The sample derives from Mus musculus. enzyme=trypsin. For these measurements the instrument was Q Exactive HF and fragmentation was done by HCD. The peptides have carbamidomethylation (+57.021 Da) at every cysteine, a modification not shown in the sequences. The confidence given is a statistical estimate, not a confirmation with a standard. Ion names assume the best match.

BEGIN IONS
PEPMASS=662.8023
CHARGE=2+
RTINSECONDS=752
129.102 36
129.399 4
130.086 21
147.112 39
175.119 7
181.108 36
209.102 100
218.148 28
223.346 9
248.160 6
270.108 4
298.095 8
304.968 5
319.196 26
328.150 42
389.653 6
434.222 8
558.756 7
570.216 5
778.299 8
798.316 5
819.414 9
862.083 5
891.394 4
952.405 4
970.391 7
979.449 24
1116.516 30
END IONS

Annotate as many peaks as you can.
- y1 +K, 147.112
- y2 +A, 218.148
- y3 +T, 319.196
- y4 +D, 434.222
- y8, 819.414
- y9 +C, 979.449
- y10 +H, 1116.516
- y10^2, 558.756
- b2 +HA, 209.102
- b7, 778.299
- b7^2, 389.653
- b8 +L, 891.394
- y1-H2O, 129.102
- y1-NH3, 130.086
- b3-H2O, 328.150
- a2, 181.108
- internal HC, 298.095

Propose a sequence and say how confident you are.
  HAHCSNALDTAK	0.99